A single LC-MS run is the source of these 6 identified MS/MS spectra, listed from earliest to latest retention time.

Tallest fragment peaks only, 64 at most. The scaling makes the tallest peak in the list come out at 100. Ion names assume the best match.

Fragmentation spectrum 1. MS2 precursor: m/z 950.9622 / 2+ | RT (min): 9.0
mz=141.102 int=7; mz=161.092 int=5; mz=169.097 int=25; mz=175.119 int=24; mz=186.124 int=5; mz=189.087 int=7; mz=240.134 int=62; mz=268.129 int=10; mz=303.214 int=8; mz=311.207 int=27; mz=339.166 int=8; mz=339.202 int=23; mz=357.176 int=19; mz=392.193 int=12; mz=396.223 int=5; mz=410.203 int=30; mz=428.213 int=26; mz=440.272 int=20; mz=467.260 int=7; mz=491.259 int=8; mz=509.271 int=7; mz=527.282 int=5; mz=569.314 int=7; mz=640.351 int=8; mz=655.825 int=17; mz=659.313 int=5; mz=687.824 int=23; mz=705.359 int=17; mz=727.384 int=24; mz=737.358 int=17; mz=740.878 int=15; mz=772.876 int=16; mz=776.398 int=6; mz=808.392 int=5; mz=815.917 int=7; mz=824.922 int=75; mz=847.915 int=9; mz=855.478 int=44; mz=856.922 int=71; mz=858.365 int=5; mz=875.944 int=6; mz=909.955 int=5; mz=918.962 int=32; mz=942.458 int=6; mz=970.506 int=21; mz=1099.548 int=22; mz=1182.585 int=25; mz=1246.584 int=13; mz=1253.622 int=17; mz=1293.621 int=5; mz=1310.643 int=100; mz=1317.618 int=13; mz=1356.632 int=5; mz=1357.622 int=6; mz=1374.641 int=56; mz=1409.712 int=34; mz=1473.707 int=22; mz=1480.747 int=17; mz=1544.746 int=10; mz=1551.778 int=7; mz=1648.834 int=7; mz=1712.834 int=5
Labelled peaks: y12-64 1310.643, y16-64^2 824.922, y16^2 856.922, int PAA 240.134, y12 1374.641, y7 855.478, y13-64 1409.712, precursor-64^2 918.962, b5-18 410.203, b5 428.213, int PA 169.097, y10-64 1182.585, y1 175.119, y6 727.384, int PAAV 339.202, y12^2 687.824, y13 1473.707, y9 1099.548, y8 970.506, y3 440.272, b4 357.176, y13-64^2 705.359, y12-64^2 655.825, y11-64 1253.622, y13^2 737.358, y14-64 1480.747, y14^2 772.876, y14-64^2 740.878, y11 1317.618, y10 1246.584, b3-18 268.129, y14 1544.746, y16-18^2 847.915, y5 640.351, b4-18 339.166, y2 303.214, y16-64 1648.834, int PA-28 141.102, y4 569.314, int PAAVGA 467.260, b2 189.087, b6-18 509.271, y15-64 1551.778, y12-17 1357.622, y15-64^2 776.398, y12-18 1356.632, y15^2 808.392, int PAAVG 396.223, b6 527.282, a2 161.092, y16 1712.834, y11^2 659.313
Sequence: STPAAVGAM[+15.9949]EDKSAEHKR
Reliability: 0.99

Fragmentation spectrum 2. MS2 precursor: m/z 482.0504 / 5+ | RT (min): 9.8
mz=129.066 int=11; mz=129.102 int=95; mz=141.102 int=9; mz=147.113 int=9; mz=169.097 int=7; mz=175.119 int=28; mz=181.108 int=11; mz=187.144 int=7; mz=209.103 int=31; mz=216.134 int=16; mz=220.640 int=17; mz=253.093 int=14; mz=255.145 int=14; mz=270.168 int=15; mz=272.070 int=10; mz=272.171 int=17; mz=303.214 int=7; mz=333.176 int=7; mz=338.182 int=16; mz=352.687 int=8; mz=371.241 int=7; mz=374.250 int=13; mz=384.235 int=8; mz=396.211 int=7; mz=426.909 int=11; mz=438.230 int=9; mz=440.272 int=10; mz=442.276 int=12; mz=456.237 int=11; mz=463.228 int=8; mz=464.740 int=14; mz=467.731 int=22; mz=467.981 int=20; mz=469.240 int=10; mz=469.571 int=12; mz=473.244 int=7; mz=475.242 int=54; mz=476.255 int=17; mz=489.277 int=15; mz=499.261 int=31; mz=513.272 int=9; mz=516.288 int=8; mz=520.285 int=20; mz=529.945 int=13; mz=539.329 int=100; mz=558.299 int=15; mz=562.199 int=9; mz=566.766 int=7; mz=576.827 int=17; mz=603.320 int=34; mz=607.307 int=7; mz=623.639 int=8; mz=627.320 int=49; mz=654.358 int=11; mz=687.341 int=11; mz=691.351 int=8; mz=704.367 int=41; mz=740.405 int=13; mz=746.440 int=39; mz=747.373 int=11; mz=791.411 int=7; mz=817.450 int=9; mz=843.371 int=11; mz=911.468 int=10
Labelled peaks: y5 539.329, b2 209.103, y1 175.119, y2 272.171, y5^2 270.168, y2-17 255.145, y8^2 464.740, y4 442.276, a2 181.108, y6 654.358, b9^2 513.272, y13^2 691.351, y11^2 607.307, y7 791.411, y7^2 396.211, y3 371.241
Sequence: HAETSKDKKPALGN[+0.9840]HHDPAVPR
Reliability: 0.99

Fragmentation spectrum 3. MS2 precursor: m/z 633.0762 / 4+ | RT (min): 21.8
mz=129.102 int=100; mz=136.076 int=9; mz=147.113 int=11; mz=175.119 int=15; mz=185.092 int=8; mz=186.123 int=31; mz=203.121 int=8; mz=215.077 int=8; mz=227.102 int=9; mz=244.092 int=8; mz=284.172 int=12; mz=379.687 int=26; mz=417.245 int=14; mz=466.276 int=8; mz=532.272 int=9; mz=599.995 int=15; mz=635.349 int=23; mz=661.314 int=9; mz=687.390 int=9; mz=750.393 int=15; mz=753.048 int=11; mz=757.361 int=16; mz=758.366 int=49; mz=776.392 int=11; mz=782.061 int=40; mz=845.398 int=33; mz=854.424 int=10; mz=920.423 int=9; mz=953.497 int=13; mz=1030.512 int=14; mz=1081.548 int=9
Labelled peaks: y6 758.366, y21^3 782.061, y7 845.398, b2 186.123, y6^2 379.687, y1 175.119, b14^2 750.393, y3 417.245, y9 1030.512, y20^3 753.048, y4 532.272, int PE 227.102, y5 661.314, int SP 185.092
Sequence: GKSTEEARKELQAAGKSPEDLER
Reliability: 0.90

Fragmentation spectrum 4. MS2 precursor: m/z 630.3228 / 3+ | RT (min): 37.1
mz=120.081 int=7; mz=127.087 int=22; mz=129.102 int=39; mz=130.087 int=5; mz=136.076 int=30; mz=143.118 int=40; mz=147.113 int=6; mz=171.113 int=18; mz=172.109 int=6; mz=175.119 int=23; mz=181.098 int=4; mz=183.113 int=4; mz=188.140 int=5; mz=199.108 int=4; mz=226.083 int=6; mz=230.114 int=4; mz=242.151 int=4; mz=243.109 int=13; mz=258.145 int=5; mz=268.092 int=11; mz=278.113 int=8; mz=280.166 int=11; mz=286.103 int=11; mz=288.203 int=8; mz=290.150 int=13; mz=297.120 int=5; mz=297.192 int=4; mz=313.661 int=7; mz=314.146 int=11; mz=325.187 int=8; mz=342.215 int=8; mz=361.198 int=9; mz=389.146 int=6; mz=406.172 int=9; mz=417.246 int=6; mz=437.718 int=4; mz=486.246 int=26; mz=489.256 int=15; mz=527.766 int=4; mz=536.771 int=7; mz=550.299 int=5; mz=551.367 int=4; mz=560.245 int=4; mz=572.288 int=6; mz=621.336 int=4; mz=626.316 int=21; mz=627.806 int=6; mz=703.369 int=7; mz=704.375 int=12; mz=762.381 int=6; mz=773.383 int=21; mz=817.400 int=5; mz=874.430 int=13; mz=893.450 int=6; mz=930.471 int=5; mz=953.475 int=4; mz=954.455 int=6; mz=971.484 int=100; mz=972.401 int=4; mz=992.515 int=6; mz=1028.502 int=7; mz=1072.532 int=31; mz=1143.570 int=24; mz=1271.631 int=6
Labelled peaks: y7 971.484, y8 1072.532, imm. Y 136.076, y7^2 486.246, y9 1143.570, y1 175.119, y5 773.383, y4 626.316, b3^2 171.113, y3 489.256, int NQ 243.109, y6 874.430, int NQA 314.146, int YNQ 406.172, y2 361.198, int YN 278.113, y4^2 313.661, imm. F 120.081, y8^2 536.771, y7-17 954.455, y10-17^2 627.806, y10 1271.631, y9^2 572.288, y7-18 953.475, int TP 199.108, y8-18^2 527.766, int TP-18 181.098, y6^2 437.718
Sequence: [+42.0106]-GLKYNQATPTFHQWR
Reliability: 0.95

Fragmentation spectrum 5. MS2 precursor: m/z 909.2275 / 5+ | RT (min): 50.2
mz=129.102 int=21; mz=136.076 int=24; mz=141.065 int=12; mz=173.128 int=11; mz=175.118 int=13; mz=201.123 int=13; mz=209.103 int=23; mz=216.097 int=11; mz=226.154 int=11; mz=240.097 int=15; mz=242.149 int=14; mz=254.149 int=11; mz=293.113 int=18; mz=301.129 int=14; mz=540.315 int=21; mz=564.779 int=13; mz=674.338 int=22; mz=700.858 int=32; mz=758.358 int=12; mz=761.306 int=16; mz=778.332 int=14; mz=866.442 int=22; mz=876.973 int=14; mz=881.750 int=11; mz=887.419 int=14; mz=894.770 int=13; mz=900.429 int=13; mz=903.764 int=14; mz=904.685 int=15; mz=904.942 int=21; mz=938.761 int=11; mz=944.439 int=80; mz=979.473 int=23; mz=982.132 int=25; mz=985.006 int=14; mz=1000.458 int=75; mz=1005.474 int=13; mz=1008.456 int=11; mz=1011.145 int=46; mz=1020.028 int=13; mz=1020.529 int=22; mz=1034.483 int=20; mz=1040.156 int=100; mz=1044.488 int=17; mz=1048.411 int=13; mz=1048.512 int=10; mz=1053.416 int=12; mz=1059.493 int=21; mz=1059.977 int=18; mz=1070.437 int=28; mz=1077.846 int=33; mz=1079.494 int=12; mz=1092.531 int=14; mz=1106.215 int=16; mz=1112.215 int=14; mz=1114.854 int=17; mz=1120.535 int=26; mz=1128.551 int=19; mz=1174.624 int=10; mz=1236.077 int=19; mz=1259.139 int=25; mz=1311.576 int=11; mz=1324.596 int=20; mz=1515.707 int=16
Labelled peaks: y28^3 1040.156, y25^3 944.439, y8 1000.458, y27^3 1011.145, y29^3 1077.846, b9 1070.437, y30^3 1120.535, y26^3 982.132, imm. Y 136.076, y17^2 979.473, y5 674.338, y18^2 1059.493, y9 1128.551, int YE 293.113, y12 1515.707, b7-17 761.306, int IQ 242.149, b7 778.332, y1 175.118, y9^2 564.779, int LS 201.123, b9-17 1053.416, y12^2 758.358, y23^3 881.750, int KP 226.154, int LS-28 173.128, b2 216.097, b11 1311.576
Sequence: TNGDNYLYEIQLSSITSSRNPAC[+57.0215]SGANIC[+57.0215]QVKPNDQHFSR
Reliability: 0.90

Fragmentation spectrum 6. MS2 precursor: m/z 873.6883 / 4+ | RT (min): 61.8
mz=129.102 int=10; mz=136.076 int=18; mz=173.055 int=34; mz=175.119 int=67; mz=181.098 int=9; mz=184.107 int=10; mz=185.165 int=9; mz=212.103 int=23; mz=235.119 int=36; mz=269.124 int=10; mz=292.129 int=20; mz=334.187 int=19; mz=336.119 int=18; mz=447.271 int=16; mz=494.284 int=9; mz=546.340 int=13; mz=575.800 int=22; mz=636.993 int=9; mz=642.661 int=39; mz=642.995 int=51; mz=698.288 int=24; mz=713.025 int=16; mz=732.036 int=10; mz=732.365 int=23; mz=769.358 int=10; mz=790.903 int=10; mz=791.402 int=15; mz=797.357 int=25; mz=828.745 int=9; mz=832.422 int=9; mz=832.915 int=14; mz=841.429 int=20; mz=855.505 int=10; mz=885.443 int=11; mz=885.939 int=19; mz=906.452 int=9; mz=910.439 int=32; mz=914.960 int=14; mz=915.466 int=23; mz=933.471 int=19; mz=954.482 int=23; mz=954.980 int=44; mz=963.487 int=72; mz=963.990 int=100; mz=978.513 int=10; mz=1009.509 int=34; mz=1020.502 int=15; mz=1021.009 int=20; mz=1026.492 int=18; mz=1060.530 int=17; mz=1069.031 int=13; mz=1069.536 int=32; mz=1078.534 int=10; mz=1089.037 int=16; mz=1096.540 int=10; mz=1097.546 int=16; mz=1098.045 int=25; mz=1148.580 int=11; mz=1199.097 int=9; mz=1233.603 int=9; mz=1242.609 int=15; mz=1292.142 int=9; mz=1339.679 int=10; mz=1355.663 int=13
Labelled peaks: y15^2 isotope 963.990, y15^2 963.487, y1 175.119, y15^3 isotope 642.995, y15-17^2 954.980, y15^3 642.661, int PH 235.119, b1 173.055, b8 1009.509, y17^2 isotope 1069.536, b7 910.439, y18^2 isotope 1098.045, b6 797.357, b5 698.288, int PN 212.103, y14^2 isotope 915.466, y15-18^2 954.482, y18^3 isotope 732.365, y8^2 575.800, y13^2 841.429, int YQ 292.129, y16^2 isotope 1021.009, int PHV 334.187, imm. Y 136.076, b2 336.119, y17-17^2 1060.530, y17^3 713.025, y18^2 1097.546, int PHVI 447.271, y18-17^2 1089.037, y12^2 isotope 791.402, y16^2 1020.502, y14^2 914.960, y13-17^2 832.915, b12 1355.663, y17^2 1069.031, int PHVIV 546.340, y18^3 732.036, b9 1096.540, int PN-28 184.107, y12^2 790.903, a6 769.358, y23-17^2 1339.679, b9-18 1078.534, int GPN 269.124, y3 494.284, y14-17^2 906.452, y21-17^2 1233.603
Sequence: [+43.0058]-EYQPHVIVSTTGPNPFTTLTDRELEEYRR
Reliability: 0.99

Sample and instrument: The sample was prepared from Homo sapiens. Sample conditions: clinical group: histologically normal; time: adult; material: natural killer cells; extract: basic reversed-phase peptide fractionation; method: basic reversed-phase fractionation, LTQ Orbitrap Elite; fraction: 15. The digestion used trypsin. The spectra were recorded with HCD fragmentation.